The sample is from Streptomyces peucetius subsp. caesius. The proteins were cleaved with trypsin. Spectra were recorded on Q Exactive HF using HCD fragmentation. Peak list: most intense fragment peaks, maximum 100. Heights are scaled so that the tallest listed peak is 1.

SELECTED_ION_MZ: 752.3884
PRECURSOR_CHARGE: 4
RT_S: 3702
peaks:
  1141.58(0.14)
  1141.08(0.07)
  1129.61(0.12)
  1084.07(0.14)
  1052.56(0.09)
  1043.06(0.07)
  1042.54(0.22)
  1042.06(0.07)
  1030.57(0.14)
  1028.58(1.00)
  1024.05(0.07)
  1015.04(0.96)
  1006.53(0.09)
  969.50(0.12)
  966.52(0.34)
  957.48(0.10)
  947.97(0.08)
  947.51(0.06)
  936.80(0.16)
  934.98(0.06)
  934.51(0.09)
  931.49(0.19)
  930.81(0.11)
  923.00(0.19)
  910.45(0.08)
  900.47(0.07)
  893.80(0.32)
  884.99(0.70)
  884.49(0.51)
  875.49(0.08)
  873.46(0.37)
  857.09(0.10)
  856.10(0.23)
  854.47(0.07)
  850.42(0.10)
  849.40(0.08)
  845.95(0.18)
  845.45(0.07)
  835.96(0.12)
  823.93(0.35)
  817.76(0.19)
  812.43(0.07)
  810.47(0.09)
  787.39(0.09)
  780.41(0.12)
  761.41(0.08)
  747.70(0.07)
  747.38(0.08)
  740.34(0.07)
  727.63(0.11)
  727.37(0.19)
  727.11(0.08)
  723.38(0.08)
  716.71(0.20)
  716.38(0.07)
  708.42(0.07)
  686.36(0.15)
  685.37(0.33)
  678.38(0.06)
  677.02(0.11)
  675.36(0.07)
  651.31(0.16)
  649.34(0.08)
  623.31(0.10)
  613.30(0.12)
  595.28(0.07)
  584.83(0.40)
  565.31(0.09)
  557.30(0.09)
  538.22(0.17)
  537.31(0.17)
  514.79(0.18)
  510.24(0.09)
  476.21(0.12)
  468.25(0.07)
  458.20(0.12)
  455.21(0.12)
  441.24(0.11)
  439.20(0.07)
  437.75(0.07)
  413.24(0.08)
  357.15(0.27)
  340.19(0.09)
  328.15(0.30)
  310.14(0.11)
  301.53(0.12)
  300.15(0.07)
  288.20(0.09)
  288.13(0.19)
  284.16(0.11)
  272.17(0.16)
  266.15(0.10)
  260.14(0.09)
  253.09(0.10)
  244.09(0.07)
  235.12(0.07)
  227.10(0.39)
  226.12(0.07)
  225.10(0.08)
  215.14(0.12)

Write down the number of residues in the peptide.
28 residues.

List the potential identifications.
TPEIDGIDHPSVVSYLDVLRDGAPVGER, 99%

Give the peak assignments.
y19²⁺ 1015.04; y11²⁺ 584.83; y16²⁺ 873.46; y15²⁺ 823.93; y18²⁺ 966.52; y7 685.37; y25³⁺ 893.80; b3 328.15; y24³⁺ 856.10; y17²⁺ 923.00; y23³⁺ 817.76; y26³⁺ 936.80; y21²⁺ isotope 1141.58; PEID internal 455.21; y14²⁺ 780.41; b3-H2O 310.14; PSV internal 284.16; y19³⁺ 677.02; b4 441.24; PSV-H2O internal 266.15; y5 557.30; y10-NH3 1052.56; y19-NH3²⁺ 1006.53; a4 413.24; DGA internal 244.09; GAP internal 226.12; y21²⁺ 1141.08; b6-H2O 595.28; a3 300.15

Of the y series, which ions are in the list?
y5, y7, y11, y14, y15, y16, y17, y18, y19, y21, y23, y24, y25 and y26.